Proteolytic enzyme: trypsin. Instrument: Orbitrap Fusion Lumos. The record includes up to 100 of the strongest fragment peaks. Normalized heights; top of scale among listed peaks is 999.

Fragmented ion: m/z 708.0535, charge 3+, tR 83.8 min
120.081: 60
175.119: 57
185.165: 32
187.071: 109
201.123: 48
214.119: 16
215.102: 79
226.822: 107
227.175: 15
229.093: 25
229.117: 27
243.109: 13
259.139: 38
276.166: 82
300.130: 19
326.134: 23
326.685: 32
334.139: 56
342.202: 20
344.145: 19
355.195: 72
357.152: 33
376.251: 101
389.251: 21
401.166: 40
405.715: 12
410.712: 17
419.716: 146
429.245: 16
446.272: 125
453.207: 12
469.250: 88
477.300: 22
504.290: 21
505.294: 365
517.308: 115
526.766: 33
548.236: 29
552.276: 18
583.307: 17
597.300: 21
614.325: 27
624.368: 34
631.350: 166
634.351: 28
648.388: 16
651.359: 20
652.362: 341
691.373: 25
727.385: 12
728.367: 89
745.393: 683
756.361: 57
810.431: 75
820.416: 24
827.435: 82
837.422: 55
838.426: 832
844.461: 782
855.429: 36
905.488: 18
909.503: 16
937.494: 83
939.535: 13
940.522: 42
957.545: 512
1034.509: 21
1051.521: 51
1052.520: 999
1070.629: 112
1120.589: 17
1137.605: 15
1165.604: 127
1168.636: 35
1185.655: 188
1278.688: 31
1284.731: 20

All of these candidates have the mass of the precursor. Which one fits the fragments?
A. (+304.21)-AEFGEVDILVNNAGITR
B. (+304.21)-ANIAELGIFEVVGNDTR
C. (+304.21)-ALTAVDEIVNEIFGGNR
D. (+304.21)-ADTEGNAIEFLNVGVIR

Candidate A: (+304.21)-AEFGEVDILVNNAGITR. Count the b and y ions that match: 20 for A, 3 for B, 2 for C and 2 for D.

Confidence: 99%
Fragment ions: 120.081 (F immonium); 175.119 (y1); 187.071 (internal GE); 201.123 (internal EV-CO); 214.119 (internal VN); 215.102 (internal VD); 227.175 (internal IL); 229.093 (internal NN); 229.117 (internal EV); 243.109 (internal NAG); 259.139 (y2-NH3); 276.166 (y2); 300.130 (internal NNA); 326.134 (internal EVD-H2O); 334.139 (internal EFG); 342.202 (internal DIL); 344.145 (internal EVD); 357.152 (internal NNAG); 376.251 (b1); 389.251 (y3); 401.166 (internal GEVD); 429.245 (y4-NH3); 446.272 (y4); 477.300 (a2); 505.294 (b2); 517.308 (y5); 614.325 (y6-NH3); 624.368 (a3); 631.350 (y6); 634.351 (b3-H2O); 652.362 (b3); 691.373 (b4-H2O); 727.385 (y7-H2O); 728.367 (y7-NH3); 745.393 (y7); 810.431 (a5); 820.416 (b5-H2O); 827.435 (y8-NH3); 838.426 (b5); 844.461 (y8); 909.503 (a6); 937.494 (b6); 939.535 (y9-H2O); 940.522 (y9-NH3); 957.545 (y9); 1034.509 (b7-H2O); 1052.520 (b7); 1070.629 (y10); 1137.605 (a8); 1165.604 (b8); 1168.636 (y11-NH3); 1185.655 (y11); 1278.688 (b9); 1284.731 (y12)